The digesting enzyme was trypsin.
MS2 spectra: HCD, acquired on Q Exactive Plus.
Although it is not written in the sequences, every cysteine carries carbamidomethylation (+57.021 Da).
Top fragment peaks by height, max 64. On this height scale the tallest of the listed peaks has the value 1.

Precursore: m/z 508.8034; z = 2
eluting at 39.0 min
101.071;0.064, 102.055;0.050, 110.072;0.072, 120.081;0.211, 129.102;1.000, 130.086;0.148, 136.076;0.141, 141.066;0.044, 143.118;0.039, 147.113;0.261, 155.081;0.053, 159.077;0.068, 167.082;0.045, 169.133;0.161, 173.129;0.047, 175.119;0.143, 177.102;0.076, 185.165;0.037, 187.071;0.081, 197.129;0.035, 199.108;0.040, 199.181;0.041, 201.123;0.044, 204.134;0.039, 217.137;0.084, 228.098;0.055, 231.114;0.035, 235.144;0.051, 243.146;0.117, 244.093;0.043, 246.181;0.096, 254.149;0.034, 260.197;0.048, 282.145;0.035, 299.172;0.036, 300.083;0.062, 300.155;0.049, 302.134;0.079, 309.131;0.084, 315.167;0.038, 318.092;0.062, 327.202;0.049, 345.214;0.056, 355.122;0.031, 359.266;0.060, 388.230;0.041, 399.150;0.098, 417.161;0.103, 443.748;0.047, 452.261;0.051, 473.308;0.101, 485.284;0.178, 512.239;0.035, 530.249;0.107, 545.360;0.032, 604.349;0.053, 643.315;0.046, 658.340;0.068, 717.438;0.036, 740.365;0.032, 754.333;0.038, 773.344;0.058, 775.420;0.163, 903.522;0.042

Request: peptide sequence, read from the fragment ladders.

A neutral mass of 1015.592 Da follows from the precursor at m/z 508.8034 with charge 2+.

Reading from the C-terminal end, the y series starts at water plus a proton (19.018):
y1 147.113: +128.095 = K
y2 246.181: +99.068 = V
y3 359.266: +113.085 = L/I
y? 545.360: +186.094 = a gap that could be W, or S + V
y? 775.420: +230.060 = tentatively D + D
y? 903.522: +128.102 = K
From the last y ion to the intact peptide (MH+): 113.08 = L/I

Putting the steps together: LK(230.060 Da)(186.094 Da)LVK. This is not a full sequence. Any L could be I.

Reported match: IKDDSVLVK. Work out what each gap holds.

230.060 = DD (calculated 230.054)
186.094 = SV (calculated 186.100)
Calculated mass 1015.591 Da; observed 1015.592 Da.

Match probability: 0.99
Labelled peaks: 129.102 = y1-H2O+, 130.086 = y1-NH3+, 147.113 = y1+, 246.181 = y2+, 359.266 = y3+, 443.748 = y8-NH3++, 452.261 = y8++, 545.360 = y5+, 658.340 = b6+, 775.420 = y7+, 903.522 = y8+